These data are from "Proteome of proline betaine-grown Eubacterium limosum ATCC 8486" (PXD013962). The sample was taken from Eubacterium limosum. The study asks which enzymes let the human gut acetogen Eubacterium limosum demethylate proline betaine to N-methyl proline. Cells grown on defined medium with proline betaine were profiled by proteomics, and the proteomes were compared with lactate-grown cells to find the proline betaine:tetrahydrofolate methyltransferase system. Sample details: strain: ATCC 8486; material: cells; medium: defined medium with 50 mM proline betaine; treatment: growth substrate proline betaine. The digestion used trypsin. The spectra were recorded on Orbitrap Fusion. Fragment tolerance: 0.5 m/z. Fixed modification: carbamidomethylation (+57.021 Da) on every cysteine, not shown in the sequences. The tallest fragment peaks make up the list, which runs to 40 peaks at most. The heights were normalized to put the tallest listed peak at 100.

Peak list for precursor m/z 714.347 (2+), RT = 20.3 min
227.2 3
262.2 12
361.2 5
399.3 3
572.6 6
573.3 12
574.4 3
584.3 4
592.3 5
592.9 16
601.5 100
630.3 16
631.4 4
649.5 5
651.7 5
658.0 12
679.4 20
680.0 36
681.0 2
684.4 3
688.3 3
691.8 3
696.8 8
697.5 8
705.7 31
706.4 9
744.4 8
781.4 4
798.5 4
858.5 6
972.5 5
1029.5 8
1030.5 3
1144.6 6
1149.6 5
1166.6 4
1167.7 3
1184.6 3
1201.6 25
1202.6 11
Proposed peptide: IIGN(+0.98)GNNNGPDVSR - very high
Modifications: deamidation on N4
Monoisotopic mass: 1426.6801 Da
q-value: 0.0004
Stretches of unproven order: P10-D11, S13-R14
Interpreted peaks: {"y2": 262.2, "y3": 361.2, "y5": 573.3, "y6": 630.3, "y7": 744.4, "y8": 858.5, "y9": 972.5, "y10": 1029.5, "y11": 1144.6, "y12": 1201.6, "y12 2+": 601.5, "y13 2+": 658.0, "b2": 227.2, "b4": 399.3, "b7": 684.4, "b8": 798.5, "b12": 1166.6, "y12-NH3": 1184.6, "y12-H2O 2+": 592.3, "b8-NH3": 781.4, "b12-NH3": 1149.6, "precursor-H2O 2+": 705.7, "y5 M+1": 574.4, "y6 M+1": 631.4, "y10 M+1": 1030.5, "b12 M+1": 1167.7, "y12 M+1": 1202.6}